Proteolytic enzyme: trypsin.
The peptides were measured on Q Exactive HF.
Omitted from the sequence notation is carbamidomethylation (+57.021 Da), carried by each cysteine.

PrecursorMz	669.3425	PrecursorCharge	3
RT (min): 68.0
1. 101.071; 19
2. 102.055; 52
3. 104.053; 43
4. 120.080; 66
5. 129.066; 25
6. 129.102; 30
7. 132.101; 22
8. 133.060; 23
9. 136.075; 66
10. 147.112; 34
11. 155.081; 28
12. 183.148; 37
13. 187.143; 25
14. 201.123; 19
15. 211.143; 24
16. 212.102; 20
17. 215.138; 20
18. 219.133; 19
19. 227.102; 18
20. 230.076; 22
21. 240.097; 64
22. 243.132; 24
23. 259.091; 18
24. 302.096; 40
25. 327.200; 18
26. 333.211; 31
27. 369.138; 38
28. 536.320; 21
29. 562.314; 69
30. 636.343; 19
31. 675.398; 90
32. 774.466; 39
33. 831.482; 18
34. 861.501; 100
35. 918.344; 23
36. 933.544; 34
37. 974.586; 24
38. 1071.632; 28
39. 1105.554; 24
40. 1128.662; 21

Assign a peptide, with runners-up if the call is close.
EQEEFNTGPLSVLTQSVK (99%)

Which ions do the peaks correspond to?
| m/z | ion |
|---|---|
| 147.112 | y(1)+ |
| 333.211 | y(3)+ |
| 562.314 | y(5)+ |
| 675.398 | y(6)+ |
| 774.466 | y(7)+ |
| 861.501 | y(8)+ |
| 974.586 | y(9)+ |
| 1071.632 | y(10)+ |
| 536.320 | y(10)++ |
| 1128.662 | y(11)+ |
| 129.102 | y(1)-H2O+ |
| 240.097 | b(2)-H2O+ |
| 369.138 | b(3)-H2O+ |
| 918.344 | b(8)-NH3+ |
| 102.055 | a(1)+ |
| 155.081 | int GP |
| 183.148 | int PL-CO |
| 187.143 | int LT-CO |
| 201.123 | int LS |
| 211.143 | int PL |
| 215.138 | int LT |
| 259.091 | int EE |
| 101.071 | imm Q |
| 120.080 | imm F |

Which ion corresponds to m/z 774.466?
The annotation at m/z 774.466 is y(7)+, which stands for the last 7 residues (VLTQSVK), charge 1+.

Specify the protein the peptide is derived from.
Small nuclear ribonucleoprotein Sm D2 (LOC116288406, A0A6P8H6S3, Actinia tenebrosa), residues 21 to 38.

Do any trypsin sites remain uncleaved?
Count: 0.